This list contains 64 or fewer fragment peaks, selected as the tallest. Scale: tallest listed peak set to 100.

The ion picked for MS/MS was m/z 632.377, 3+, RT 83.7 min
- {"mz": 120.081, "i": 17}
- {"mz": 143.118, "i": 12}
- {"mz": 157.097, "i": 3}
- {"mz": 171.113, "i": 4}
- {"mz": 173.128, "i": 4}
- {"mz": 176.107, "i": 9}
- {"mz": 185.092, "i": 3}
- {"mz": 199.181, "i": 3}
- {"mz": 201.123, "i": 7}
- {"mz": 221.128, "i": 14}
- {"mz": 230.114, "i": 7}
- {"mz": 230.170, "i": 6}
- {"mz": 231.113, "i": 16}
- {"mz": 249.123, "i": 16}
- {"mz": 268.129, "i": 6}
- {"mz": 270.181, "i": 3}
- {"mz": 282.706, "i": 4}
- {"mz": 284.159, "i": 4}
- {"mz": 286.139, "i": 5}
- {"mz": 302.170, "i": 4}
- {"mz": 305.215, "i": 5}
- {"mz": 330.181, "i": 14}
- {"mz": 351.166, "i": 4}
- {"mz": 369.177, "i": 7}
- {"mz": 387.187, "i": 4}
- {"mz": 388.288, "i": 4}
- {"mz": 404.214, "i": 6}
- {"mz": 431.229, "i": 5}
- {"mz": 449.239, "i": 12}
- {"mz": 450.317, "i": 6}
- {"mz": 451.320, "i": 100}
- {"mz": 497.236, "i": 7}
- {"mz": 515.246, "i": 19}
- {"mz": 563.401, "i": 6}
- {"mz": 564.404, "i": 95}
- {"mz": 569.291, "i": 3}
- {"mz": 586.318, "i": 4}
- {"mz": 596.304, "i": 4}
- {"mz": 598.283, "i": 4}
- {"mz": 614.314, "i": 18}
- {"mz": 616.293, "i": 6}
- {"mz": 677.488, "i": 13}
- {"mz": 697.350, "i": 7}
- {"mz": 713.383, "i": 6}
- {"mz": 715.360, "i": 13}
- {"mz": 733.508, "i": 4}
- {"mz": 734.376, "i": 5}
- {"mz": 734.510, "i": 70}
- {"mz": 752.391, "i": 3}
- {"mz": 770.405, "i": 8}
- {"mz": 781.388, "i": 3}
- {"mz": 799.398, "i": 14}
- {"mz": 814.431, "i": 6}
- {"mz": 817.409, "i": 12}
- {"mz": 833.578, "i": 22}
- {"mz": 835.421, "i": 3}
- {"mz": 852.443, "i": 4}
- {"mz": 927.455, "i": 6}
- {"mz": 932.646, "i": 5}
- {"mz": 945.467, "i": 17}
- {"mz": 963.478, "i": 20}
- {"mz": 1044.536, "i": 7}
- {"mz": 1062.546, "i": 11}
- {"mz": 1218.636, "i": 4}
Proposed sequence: FTVTPSTTQVVGILK[TMTpro] (99%)
Mods: a TMTpro tag on K15
Elemental formula: C81[13C]7H148N18[15N]2O25
Calculated monoisotopic mass: 1894.1100 Da
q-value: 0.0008
From protein: F-actin-capping protein subunit alpha-2 (Capza2, Q3T1K5)
Taxon: Rattus norvegicus
Order not fixed by the main ion series: F1-T2, V3-T4, P5-T7
Peak assignments: y1 at 451.320; y2 at 564.404; y2++ at 282.706; y3 at 677.488; y4 at 734.510; y5 at 833.578; y6 at 932.646; b2 at 249.123; b4 at 449.239; b7 at 734.376; b8 at 835.421; b9 at 963.478; b10 at 1062.546; b12 at 1218.636; b2-H2O at 231.113; b3-H2O at 330.181; b4-H2O at 431.229; b8-H2O at 817.409; b9-H2O at 945.467; b10-H2O at 1044.536; a2 at 221.128; int GI-CO at 143.118; int VG at 157.097; int GI at 171.113; int TV-CO at 173.128; int PS at 185.092; int TV at 201.123; int TQ at 230.114; int TPS-H2O at 268.129; int VGI at 270.181; int TVT-H2O at 284.159; int TPS at 286.139; int TVT at 302.170; int TPST at 387.187; int PSTTQ at 515.246; int PSTTQV at 614.314; immonium F at 120.081; cleaved tag at 305.215

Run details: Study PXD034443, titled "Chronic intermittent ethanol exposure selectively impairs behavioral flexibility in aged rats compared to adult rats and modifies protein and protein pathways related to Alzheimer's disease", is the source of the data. The specimen is from Rattus norvegicus. Proteins were proteolysed with trypsin. What were the spectra measured on? Q Exactive HF.